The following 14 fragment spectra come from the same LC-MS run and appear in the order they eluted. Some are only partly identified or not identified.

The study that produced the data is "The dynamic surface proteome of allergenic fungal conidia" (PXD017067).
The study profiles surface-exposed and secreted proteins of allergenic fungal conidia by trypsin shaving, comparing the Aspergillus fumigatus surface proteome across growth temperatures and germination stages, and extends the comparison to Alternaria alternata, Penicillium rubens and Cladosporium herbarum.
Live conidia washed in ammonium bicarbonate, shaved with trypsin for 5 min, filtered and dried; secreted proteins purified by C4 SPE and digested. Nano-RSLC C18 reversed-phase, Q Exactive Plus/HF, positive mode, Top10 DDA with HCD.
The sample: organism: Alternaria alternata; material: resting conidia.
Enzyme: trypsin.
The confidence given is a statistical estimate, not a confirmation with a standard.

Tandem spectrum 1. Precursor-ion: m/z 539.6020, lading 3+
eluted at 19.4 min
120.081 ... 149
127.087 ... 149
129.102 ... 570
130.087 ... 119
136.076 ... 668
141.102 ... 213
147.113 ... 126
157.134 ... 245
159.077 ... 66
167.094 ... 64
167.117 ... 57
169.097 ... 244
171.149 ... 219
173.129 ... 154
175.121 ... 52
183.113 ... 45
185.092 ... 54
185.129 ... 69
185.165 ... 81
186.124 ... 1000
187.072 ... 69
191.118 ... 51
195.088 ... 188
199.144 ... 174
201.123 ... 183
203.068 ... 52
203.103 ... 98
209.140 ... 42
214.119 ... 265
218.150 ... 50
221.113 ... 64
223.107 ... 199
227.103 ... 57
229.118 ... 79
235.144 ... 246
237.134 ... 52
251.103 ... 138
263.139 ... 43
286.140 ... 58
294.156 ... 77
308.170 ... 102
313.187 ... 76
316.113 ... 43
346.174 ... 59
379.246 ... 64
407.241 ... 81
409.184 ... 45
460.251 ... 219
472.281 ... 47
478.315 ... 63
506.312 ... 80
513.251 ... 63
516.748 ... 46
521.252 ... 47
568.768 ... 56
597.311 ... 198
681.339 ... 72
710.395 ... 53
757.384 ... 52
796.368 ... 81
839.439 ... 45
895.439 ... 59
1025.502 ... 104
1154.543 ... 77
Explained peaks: 147.113: y1, 218.150: y2, 460.251: y5, 597.311: y6, 710.395: y7, 839.439: y8, 1025.502: y10, 513.251: y10^2, 1154.543: y11, 201.123: b2, 129.102: y1-H2O, 130.087: y1-NH3, 568.768: y11-H2O^2, 183.113: b2-H2O, 346.174: b3-H2O, 173.129: a2, 286.140: int VEG, 308.170: int LHG, 316.113: int EGE, 136.076: Imm-Y
Likeliest peptide: LSYVEGEELHGGQAK
Assignment confidence: 99%
Close rivals: none found
Mass error: -0.0 ppm; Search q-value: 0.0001; Measured neutral mass: 1615.784 Da

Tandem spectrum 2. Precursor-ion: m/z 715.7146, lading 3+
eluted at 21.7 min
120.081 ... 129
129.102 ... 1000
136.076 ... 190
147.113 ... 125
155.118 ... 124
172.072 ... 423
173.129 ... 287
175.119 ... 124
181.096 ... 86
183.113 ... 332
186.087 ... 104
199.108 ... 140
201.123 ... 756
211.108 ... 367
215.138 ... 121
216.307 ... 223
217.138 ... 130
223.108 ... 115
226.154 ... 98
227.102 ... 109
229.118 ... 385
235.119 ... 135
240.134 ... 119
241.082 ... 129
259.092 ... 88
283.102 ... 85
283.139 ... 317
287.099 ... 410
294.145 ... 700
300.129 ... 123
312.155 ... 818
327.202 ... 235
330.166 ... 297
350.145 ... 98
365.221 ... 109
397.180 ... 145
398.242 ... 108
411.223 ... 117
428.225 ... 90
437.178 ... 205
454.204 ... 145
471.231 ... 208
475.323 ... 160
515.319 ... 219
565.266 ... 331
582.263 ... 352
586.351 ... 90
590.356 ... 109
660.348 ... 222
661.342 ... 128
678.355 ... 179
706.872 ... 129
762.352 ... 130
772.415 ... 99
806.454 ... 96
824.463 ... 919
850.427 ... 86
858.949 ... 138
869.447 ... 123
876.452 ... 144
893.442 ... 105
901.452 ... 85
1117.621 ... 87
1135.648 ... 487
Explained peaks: 147.113: y1, 475.323: y4, 590.356: y5, 824.463: y7, 1135.648: y10, 858.949: y16^2, 229.118: b2, 330.166: b3, 129.102: y1-H2O, 806.454: y7-H2O, 211.108: b2-H2O, 312.155: b3-H2O, 411.223: b4-H2O, 201.123: a2, 283.139: int PGQ, 300.129: int GQN, 350.145: int PHD, 397.180: int PGQN, 437.178: int PHDS, 454.204: int PGQNG, 582.263: int PGQNGQ, 678.355: int PHDSKI
Likeliest peptide: EVTVPGQNGQPTIPHDSKIK
Assignment confidence: 90%
Close rivals: none found
Mass error: -0.3 ppm; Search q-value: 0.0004; Measured neutral mass: 2144.122 Da

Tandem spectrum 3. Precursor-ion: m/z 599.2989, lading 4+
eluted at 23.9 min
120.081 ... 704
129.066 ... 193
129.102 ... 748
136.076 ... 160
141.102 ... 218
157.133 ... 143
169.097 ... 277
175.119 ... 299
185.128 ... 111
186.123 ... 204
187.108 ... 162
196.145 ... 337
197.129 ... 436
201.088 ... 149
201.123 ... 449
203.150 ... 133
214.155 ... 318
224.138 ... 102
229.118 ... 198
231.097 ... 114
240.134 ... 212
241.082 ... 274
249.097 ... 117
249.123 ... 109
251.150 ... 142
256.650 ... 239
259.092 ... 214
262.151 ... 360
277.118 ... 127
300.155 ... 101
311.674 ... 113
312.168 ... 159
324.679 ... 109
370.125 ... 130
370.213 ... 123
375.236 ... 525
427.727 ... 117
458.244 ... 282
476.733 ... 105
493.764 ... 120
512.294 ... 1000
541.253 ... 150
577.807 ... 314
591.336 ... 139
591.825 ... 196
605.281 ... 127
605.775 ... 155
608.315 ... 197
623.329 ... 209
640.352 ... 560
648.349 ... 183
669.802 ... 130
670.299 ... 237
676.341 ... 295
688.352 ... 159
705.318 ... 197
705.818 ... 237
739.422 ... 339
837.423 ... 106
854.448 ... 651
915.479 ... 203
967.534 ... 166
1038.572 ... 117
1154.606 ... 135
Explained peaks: 175.119: y1, 262.151: y2, 375.236: y3, 512.294: y4, 256.650: y4^2, 640.352: y5, 739.422: y6, 370.213: y6^2, 854.448: y7, 427.727: y7^2, 967.534: y8, 1038.572: y9, 623.329: y5-NH3, 311.674: y5-H2O^2, 312.168: y5-NH3^2, 837.423: y7-NH3, 224.138: b2-H2O, 676.341: b6-NH3, 476.733: b8-NH3^2, 541.253: b9-NH3^2, 605.281: b10-H2O^2, 605.775: b10-NH3^2, 669.802: b11-H2O^2, 670.299: b11-NH3^2, 705.318: b12-H2O^2, 705.818: b12-NH3^2, 214.155: a2, 157.133: int AI-CO, 185.128: int AI, 186.123: int KG, 201.088: int EA, 201.123: int LS, 229.118: int ID, 231.097: int EE-CO, 241.082: int EE-H2O, 249.123: int FE-CO, 251.150: int HL, 259.092: int EE, 277.118: int FE, 300.155: int AID, 120.081: Imm-F
Likeliest peptide: QIEKGHFEEEEAIDVQHLSR
Assignment confidence: 90%
Close rivals: none found
Mass error: +2.2 ppm; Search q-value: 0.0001; Measured neutral mass: 2393.166 Da

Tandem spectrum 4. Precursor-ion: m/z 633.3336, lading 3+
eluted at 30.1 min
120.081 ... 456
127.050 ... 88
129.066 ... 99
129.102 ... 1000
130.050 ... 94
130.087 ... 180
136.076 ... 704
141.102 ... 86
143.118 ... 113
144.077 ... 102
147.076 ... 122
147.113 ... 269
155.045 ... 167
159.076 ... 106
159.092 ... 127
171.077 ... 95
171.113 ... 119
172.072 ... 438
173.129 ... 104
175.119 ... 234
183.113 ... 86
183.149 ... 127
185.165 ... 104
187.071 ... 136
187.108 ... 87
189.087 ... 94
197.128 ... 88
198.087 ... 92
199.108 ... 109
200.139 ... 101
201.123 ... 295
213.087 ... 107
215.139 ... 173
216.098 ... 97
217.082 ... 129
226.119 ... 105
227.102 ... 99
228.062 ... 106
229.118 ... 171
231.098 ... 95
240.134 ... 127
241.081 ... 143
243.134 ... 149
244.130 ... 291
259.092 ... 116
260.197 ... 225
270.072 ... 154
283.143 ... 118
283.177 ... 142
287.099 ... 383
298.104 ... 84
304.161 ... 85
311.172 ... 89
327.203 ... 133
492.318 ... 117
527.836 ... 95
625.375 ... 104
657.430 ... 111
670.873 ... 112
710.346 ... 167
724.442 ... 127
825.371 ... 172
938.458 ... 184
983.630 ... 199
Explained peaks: 147.113: y1, 260.197: y2, 657.430: y6, 983.630: y9, 492.318: y9^2, 527.836: y10^2, 172.072: b2, 287.099: b3, 129.102: y1-H2O, 130.087: y1-NH3, 155.045: b2-NH3, 270.072: b3-NH3, 144.077: a2, 327.203: int PTK
Likeliest peptide: NGDIEEADAPTKAVQVLK
Assignment confidence: 90%
Close rivals: none found
Mass error: -0.2 ppm; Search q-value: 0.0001; Measured neutral mass: 1896.979 Da

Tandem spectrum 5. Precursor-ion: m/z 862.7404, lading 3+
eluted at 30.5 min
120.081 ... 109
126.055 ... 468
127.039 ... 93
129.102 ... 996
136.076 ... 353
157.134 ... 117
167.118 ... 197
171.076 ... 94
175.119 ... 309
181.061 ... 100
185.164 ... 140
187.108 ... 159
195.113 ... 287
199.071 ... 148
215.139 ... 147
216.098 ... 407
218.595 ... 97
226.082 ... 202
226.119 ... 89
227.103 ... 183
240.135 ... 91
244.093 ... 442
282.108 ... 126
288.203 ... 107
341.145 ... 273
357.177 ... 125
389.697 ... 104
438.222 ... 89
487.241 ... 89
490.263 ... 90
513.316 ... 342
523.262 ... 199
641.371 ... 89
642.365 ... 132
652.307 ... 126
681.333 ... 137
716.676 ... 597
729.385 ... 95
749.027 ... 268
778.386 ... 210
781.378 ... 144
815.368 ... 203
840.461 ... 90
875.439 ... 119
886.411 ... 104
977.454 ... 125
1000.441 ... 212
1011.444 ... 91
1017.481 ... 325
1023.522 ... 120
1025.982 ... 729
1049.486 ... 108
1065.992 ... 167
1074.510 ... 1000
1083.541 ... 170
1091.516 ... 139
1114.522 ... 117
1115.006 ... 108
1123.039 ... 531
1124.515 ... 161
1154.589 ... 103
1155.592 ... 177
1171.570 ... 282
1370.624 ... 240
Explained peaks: 175.119: y1, 523.262: y4, 652.307: y5, 815.368: y6, 886.411: y7, 1000.441: y8, 1370.624: y11, 977.454: y16^2, 1025.982: y17^2, 1074.510: y18^2, 1123.039: y19^2, 749.027: y19^3, 1171.570: y20^2, 781.378: y20^3, 244.093: b2, 341.145: b3, 1065.992: y18-NH3^2, 1114.522: y19-NH3^2, 226.082: b2-H2O, 216.098: a2, 167.118: int PP-CO, 195.113: int PP, 227.103: int EP, 357.177: int DQL, 681.333: int PSQRPD, 136.076: Imm-Y
Likeliest peptide: NEPPPPSQRPDQLENAYEQYGR at M+1
Assignment confidence: 99%
Close rivals: none found
Measured neutral mass: 2585.199 Da (M+1 peak)

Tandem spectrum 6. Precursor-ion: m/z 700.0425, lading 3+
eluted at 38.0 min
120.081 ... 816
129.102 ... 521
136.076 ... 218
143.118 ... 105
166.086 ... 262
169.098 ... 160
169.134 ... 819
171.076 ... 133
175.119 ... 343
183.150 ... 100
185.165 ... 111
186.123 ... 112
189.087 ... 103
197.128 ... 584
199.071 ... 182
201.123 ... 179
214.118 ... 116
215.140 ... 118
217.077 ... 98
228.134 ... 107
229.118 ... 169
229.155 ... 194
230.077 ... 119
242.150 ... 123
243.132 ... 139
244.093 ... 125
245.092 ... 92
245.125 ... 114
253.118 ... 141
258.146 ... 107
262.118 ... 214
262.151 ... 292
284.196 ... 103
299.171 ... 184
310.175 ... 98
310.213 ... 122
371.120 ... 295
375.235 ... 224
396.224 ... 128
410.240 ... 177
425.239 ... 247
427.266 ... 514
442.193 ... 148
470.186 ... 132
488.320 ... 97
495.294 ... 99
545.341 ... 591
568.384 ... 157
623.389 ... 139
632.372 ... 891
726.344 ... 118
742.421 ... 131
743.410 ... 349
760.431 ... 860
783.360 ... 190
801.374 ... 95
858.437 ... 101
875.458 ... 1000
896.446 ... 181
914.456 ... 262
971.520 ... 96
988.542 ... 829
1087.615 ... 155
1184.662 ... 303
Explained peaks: 175.119: y1, 262.151: y2, 375.235: y3, 488.320: y4, 545.341: y5, 632.372: y6, 760.431: y7, 875.458: y8, 988.542: y9, 1087.615: y10, 1184.662: y11, 801.374: b8, 914.456: b9, 245.125: y2-NH3, 742.421: y7-H2O, 743.410: y7-NH3, 858.437: y8-NH3, 971.520: y9-NH3, 199.071: b2-H2O, 371.120: b4-H2O, 470.186: b5-H2O, 726.344: b7-H2O, 783.360: b8-H2O, 896.446: b9-H2O, 189.087: a2, 169.134: int PV-CO, 197.128: int PV, 201.123: int IS, 229.118: int LD, 244.093: int DQ, 258.146: int SGL, 284.196: int GLI, 299.171: int QGL, 310.213: int LPV, 396.224: int QGLP, 425.239: int PVLD, 427.266: int KQGL
Likeliest peptide: ESGDVKQGLPVLDQSGLISR
Assignment confidence: 99%
Close rivals: none found
Mass error: -0.4 ppm; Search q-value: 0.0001; Measured neutral mass: 2097.106 Da

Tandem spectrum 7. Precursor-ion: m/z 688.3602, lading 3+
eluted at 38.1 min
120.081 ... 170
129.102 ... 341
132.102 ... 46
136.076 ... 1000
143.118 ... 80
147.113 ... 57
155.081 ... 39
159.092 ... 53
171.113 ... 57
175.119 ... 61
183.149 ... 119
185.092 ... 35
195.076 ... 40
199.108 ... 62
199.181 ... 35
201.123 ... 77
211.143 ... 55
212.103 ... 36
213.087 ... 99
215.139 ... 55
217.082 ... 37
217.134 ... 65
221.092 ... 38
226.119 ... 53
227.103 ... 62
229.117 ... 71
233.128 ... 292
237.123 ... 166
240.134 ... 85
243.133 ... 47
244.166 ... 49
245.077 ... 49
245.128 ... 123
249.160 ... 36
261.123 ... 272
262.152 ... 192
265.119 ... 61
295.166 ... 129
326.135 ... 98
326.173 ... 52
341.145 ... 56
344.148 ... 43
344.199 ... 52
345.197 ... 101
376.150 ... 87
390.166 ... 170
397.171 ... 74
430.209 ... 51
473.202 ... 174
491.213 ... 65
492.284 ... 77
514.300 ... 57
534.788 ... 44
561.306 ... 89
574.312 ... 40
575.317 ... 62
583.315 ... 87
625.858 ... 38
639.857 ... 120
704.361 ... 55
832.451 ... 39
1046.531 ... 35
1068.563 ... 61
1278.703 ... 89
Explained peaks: 132.102: y1, 295.166: y2, 514.300: b4, 1068.563: b9, 534.788: b9^2, 583.315: b10^2, 1278.703: b11, 639.857: b11^2, 240.134: b2-H2O, 185.092: b3-NH3^2, 574.312: b10-H2O^2, 341.145: int PEN, 390.166: int PYE, 491.213: int PYET, 136.076: Imm-Y
Likeliest peptide: KEQKPENITPIPYETYI
Assignment confidence: 90%
Close rivals: none found
Mass error: -1.7 ppm; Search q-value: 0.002; Measured neutral mass: 2062.059 Da

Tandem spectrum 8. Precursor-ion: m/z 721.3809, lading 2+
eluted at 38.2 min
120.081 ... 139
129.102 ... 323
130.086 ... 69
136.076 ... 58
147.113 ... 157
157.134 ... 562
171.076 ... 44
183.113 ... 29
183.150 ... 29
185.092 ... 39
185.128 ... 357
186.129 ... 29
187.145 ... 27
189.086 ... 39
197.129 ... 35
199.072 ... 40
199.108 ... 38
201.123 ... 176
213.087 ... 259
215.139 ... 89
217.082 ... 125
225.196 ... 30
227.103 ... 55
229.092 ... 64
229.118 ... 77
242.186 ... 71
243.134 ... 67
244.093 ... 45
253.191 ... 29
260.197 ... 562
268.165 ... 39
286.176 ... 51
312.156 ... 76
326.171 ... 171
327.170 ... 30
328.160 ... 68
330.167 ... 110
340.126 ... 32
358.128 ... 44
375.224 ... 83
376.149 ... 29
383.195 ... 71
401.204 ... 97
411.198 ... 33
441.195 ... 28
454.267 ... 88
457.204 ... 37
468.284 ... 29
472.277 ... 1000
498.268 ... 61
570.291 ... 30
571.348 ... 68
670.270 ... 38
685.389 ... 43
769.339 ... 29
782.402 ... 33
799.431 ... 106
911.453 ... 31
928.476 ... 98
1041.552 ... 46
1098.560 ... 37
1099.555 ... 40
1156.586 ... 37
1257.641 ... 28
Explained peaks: 147.113: y1, 260.197: y2, 375.224: y3, 472.277: y4, 571.348: y5, 685.389: y6, 799.431: y7, 928.476: y8, 1041.552: y9, 1156.586: y10, 1257.641: y11, 185.128: b2, 286.176: b3, 401.204: b4, 129.102: y1-H2O, 130.086: y1-NH3, 242.186: y2-H2O, 454.267: y4-H2O, 782.402: y7-NH3, 911.453: y8-NH3, 268.165: b3-H2O, 383.195: b4-H2O, 157.134: a2, 185.092: int PD-CO, 187.145: int LT-CO, 189.086: int TD-CO, 197.129: int VP, 199.072: int TD-H2O, 201.123: int DL-CO, 213.087: int PD, 215.139: int LT, 217.082: int TD, 229.092: int NN, 229.118: int DL, 243.134: int LE, 244.093: int EN, 312.156: int VPD, 326.171: int PDL, 328.160: int NNV, 330.167: int LTD, 457.204: int ENNV
Likeliest peptide: ALTDLENNVPDLK
Assignment confidence: 99%
Close rivals: none found
Mass error: +0.8 ppm; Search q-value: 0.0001; Measured neutral mass: 1440.747 Da

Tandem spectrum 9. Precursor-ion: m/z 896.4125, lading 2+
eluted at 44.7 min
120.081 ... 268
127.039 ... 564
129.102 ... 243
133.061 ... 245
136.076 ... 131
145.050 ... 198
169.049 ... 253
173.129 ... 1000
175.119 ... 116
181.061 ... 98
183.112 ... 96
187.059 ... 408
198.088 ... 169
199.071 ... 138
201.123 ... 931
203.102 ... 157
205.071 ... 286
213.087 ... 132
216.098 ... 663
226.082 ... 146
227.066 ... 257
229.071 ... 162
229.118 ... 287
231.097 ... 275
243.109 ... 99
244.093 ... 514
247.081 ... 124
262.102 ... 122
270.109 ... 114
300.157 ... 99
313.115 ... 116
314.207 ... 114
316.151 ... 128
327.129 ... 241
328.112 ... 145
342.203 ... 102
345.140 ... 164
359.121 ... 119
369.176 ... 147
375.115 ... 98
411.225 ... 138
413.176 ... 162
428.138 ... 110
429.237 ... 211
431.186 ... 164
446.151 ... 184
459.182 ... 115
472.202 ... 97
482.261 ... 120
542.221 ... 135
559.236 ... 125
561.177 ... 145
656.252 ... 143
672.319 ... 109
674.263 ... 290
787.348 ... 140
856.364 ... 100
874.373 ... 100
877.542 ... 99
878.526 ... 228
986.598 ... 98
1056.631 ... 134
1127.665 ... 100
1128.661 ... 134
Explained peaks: 133.061: y1, 262.102: y2, 201.123: b2, 314.207: b3, 429.237: b4, 672.319: b7, 874.373: b9, 244.093: y2-H2O, 345.140: y3-H2O, 459.182: y4-H2O, 183.112: b2-H2O, 411.225: b4-H2O, 482.261: b5-H2O, 856.364: b9-H2O, 173.129: a2, 300.157: int LDA, 316.151: int SDI, 342.203: int ILD, 359.121: int DAGD, 375.115: int GDSD, 431.186: int SQNT
Likeliest peptide: SILDAGDSDILSQNTEN
Assignment confidence: 90%
Close rivals: none found
Mass error: -3.7 ppm; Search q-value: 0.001; Measured neutral mass: 1790.810 Da

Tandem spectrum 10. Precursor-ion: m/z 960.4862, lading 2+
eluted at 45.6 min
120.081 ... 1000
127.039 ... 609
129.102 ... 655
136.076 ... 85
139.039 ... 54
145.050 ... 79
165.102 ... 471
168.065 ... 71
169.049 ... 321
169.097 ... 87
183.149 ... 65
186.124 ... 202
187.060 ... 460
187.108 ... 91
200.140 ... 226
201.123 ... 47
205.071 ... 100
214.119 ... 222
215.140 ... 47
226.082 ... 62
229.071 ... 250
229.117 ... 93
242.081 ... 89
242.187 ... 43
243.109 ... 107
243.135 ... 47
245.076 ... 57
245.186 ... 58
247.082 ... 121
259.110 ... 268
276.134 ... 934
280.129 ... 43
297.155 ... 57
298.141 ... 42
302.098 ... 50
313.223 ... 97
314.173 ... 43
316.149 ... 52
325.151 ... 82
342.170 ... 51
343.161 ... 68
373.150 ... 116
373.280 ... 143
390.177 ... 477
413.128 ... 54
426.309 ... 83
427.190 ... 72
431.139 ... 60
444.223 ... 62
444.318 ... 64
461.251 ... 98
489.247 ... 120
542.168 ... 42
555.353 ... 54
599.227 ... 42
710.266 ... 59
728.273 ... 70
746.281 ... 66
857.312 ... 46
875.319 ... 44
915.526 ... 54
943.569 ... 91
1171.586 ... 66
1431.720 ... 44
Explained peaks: 245.186: y2, 373.280: y3, 444.318: y4, 1431.720: y13, 276.134: b2, 390.177: b3, 489.247: b4, 426.309: y4-H2O, 259.110: b2-NH3, 373.150: b3-NH3, 461.251: a4, 298.141: int ESV-H2O, 302.098: int EGD, 313.223: int LAK, 314.173: int ELA, 316.149: int ESV, 325.151: int NVE-H2O, 343.161: int NVE, 431.139: int EGDE, 120.081: Imm-F
Likeliest peptide: FQNVEGDEESVELAKIL
Assignment confidence: 90%
Close rivals: none found
Mass error: +2.8 ppm; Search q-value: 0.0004; Measured neutral mass: 1918.958 Da

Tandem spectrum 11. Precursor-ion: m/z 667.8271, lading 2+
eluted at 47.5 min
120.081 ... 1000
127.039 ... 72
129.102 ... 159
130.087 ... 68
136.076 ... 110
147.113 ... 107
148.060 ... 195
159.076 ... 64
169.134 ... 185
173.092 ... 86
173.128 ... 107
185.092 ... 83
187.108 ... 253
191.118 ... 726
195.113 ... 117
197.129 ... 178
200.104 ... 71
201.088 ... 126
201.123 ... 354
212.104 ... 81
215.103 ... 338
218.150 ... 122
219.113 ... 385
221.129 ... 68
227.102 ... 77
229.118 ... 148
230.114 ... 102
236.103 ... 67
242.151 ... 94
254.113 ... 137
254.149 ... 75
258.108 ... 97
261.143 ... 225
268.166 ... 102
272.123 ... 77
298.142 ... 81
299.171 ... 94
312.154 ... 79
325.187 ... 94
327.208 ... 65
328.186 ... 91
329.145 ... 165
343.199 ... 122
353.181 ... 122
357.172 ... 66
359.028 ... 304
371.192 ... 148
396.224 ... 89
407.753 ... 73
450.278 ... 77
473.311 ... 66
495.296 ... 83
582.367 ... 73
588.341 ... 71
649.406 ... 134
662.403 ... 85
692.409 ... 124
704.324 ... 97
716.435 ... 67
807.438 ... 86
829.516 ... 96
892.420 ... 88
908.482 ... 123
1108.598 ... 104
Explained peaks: 148.060: y1, 261.143: y2, 201.088: b2, 329.145: b3, 704.324: b6, 173.092: a2, 254.113: int PSS-H2O, 272.123: int PSS, 353.181: int EQL-H2O, 371.192: int EQL, 120.081: Imm-F
Likeliest peptide: AEQLDFPSSVLE
Assignment confidence: 70%
Close rivals: none found
Measured neutral mass: 1333.640 Da

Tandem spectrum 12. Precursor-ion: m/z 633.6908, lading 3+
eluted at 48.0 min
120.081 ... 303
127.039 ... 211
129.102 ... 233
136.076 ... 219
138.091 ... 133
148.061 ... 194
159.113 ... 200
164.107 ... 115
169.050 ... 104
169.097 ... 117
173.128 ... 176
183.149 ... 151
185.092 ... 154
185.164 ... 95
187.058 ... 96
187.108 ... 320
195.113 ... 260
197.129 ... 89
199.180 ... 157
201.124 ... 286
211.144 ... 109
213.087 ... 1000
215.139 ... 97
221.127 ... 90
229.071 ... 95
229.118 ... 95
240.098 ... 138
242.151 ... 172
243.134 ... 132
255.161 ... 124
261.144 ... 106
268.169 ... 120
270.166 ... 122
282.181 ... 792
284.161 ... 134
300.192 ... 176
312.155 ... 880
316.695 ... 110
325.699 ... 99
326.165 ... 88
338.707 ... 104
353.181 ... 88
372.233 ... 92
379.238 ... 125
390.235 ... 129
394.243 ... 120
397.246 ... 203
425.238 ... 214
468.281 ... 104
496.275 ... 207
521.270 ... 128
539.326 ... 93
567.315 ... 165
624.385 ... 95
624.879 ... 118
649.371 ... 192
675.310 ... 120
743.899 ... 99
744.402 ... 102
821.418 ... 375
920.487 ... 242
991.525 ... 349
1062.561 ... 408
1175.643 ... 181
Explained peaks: 390.235: y4, 521.270: y5, 261.144: y5^2, 649.371: y6, 821.418: y8, 920.487: y9, 991.525: y10, 1062.561: y11, 1175.643: y12, 743.899: y15^2, 187.108: b2, 300.192: b3, 129.102: y1-H2O, 169.097: b2-H2O, 282.181: b3-H2O, 159.113: a2, 242.151: int AAV, 312.155: int PDV, 425.238: int LPDV, 496.275: int PDVLA, 567.315: int PDVLAA, 744.402: y15^2 M+1
Likeliest peptide: VSLLPDVLAAVGDKMSGVK
Assignment confidence: 99%
Close rivals: none found
Mass error: -2.2 ppm; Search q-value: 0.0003; Measured neutral mass: 1898.051 Da

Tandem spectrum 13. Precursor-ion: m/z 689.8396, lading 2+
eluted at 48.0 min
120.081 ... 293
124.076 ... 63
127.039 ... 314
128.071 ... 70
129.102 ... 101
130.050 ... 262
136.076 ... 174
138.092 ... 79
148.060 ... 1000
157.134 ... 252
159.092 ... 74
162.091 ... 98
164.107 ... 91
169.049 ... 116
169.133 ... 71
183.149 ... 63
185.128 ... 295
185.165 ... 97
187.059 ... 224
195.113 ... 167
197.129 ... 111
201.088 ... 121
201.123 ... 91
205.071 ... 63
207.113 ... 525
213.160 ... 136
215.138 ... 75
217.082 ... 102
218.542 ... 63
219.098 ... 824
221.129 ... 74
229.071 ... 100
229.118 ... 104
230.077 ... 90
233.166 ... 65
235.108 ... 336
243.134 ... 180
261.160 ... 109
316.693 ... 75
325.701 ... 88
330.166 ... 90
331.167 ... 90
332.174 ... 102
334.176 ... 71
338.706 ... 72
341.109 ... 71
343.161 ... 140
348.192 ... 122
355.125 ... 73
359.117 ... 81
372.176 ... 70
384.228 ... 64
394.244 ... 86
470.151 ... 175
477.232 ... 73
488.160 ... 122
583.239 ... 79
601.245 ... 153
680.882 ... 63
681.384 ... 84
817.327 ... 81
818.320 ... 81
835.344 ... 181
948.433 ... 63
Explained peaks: 148.060: y1, 219.098: y2, 235.108: b2, 348.192: b3, 477.232: b4, 835.344: b7, 948.433: b8, 130.050: y1-H2O, 201.088: y2-H2O, 818.320: b7-NH3, 207.113: a2, 157.134: int LA-CO, 185.128: int LA, 185.165: int LV-CO, 201.123: int DL-CO, 213.160: int LV, 215.138: int IE-CO, 229.118: int DL, 230.077: int ND, 233.166: int FI-CO, 243.134: int IE, 261.160: int FI, 341.109: int END-H2O, 343.161: int NDL, 359.117: int END, 372.176: int IEE, 488.160: int EEND, 120.081: Imm-F
Likeliest peptide: SFIEENDLVLAE
Assignment confidence: 99%
Close rivals: none found
Mass error: -1.3 ppm; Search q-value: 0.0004; Measured neutral mass: 1377.665 Da

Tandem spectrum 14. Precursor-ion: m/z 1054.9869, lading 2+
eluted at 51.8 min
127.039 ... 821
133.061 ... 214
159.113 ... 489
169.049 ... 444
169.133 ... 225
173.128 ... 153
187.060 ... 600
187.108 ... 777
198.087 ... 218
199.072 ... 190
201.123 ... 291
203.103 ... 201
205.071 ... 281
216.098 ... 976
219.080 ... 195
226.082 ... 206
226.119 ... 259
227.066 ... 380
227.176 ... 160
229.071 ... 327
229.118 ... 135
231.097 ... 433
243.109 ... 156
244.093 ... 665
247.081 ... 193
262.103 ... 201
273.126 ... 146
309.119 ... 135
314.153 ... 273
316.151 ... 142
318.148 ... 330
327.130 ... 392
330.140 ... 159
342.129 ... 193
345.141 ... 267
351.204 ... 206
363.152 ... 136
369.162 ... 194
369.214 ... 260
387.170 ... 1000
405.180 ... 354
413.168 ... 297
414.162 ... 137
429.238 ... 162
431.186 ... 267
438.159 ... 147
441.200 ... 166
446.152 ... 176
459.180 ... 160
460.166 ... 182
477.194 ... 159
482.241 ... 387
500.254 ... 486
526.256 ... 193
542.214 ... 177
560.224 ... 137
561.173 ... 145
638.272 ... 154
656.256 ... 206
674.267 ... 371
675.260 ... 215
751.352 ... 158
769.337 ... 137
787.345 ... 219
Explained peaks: 133.061: y1, 262.103: y2, 363.152: y3, 477.194: y4, 187.108: b2, 318.148: b3, 405.180: b4, 244.093: y2-H2O, 345.141: y3-H2O, 459.180: y4-H2O, 460.166: y4-NH3, 675.260: y6-NH3, 387.170: b4-H2O, 500.254: b5-H2O, 159.113: a2, 316.151: int SDI, 330.140: int SQN, 431.186: int SQNT
Likeliest peptide: SVMSILDAGDSDILSQNTEN
Assignment confidence: 90%
Close rivals: none found
Mass error: +0.6 ppm; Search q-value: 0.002; Measured neutral mass: 2107.959 Da